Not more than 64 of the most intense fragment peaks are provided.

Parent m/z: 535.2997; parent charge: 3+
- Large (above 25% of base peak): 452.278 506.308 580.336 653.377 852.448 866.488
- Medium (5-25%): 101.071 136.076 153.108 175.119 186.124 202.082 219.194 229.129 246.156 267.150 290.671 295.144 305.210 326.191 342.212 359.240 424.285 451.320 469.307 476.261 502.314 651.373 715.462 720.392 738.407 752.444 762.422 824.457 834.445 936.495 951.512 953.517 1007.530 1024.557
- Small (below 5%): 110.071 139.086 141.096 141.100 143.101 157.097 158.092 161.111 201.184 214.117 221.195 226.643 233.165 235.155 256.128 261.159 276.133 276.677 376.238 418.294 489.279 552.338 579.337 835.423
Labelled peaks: y1 +R 175.12, y2 +A 246.16, y3 +I 359.24, y4 +F 506.31, y5 +F 653.38, y6 +V 752.44, y7 +N 866.49, y8 +S 953.52, y9 +A 1024.56, b1 +(+304.21)-F 452.28, b2 +Q 580.34, b3 +A 651.37, b4 +S 738.41, b5 +N 852.45, b6 +V 951.51, y1-NH3 158.09, y2-NH3 229.13, y3-NH3 342.21, y4-NH3 489.28, y8-NH3 936.50, y9-NH3 1007.53, b4-H2O 720.39, b5-H2O 834.45, b5-NH3 835.42, a1 424.29, a2 552.34, a5 824.46, int. NV-CO 186.12, int. SN 202.08, int. NV 214.12, int. FI-CO 233.17, int. FI 261.16, int. FF-CO 267.15, int. FF 295.14, imm(Q) 101.07, tag ion 305.21
Proposed sequence: (+304.21)-FQASNVFFIAR
Match confidence: very strong, 99%
Alternative assignments: -
Mods: an iTRAQ 8-plex tag on the N-terminus; Bond coverage: 10 of 10; Protein match: Beta-adaptin appendage C-terminal subdomain domain-containing protein (PtAP1/2beta, B7S4C6); Protein's organism: Phaeodactylum tricornutum; Order not shown by the fragments: none

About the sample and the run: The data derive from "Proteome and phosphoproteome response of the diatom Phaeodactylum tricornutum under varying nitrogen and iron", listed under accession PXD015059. Species sampled: Phaeodactylum tricornutum. Digest: trypsin. MS instrument: LTQ Orbitrap Velos.